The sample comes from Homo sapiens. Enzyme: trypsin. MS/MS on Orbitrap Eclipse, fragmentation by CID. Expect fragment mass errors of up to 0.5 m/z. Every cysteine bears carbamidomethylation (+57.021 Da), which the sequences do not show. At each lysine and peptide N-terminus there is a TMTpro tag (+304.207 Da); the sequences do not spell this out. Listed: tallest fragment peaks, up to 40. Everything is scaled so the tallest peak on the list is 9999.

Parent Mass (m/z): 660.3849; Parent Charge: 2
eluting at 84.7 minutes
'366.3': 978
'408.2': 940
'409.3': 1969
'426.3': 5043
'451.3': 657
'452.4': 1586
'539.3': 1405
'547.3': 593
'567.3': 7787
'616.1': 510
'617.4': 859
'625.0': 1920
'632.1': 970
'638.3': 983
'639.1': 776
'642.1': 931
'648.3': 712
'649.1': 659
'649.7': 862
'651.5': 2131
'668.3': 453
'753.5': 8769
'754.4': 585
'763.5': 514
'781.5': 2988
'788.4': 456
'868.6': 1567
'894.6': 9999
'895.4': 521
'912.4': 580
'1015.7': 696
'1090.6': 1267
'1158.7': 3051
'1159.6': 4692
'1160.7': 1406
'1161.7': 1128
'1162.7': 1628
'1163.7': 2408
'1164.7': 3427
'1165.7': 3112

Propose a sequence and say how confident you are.
FDTLLPPGR
P(correct): 99%
Not ruled out: none

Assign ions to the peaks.
- 409.3: y4-NH3
- 426.3: y4
- 452.4: b1
- 539.3: y5 or a2
- 567.3: b2
- 651.5: prec-H2O^2
- 668.3: b3
- 753.5: y7
- 754.4: y7 13C
- 763.5: b4-H2O
- 781.5: b4
- 868.6: y8
- 894.6: b5

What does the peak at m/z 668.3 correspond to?
m/z 668.3 is assigned as b3, that is, the first 3 residues (FDT), charge 1+.

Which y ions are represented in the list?
y4, y7 and y8.

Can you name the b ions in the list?
b1, b2, b3, b4 and b5.

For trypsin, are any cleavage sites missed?
No site was missed.